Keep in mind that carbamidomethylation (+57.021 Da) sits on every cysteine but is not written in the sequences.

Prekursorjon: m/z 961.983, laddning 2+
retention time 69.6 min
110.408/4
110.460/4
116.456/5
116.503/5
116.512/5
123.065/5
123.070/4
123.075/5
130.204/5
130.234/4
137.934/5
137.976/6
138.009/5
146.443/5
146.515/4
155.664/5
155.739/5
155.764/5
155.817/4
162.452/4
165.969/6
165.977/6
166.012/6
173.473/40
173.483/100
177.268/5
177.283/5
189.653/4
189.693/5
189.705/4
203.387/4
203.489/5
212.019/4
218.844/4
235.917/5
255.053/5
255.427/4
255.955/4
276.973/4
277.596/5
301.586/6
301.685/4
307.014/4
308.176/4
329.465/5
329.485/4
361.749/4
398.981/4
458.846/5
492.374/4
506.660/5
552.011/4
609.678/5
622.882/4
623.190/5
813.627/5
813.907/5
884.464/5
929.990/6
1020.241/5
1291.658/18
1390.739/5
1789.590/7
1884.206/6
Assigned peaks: 1291.658 is y12, 1390.739 is y13
Leading candidate: SNAM(+15.99)LVACGGAVNVYKPR, tentative, 60%
Measured neutral mass: 1921.951 Da

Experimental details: The sample was sourced from Nitratidesulfovibrio vulgaris str. Hildenborough. Sample conditions: strain: Hildenborough DSM 644; material: whole cell pellet; treatment: no sulfamethoxazole; dose: 0 µM; medium: hydrogen, acetate, sulfate; time: day 31, late stationary phase; extract: tryptic digest of crude extract. Cleavage enzyme: trypsin. Data were collected with HCD fragmentation on Orbitrap Fusion.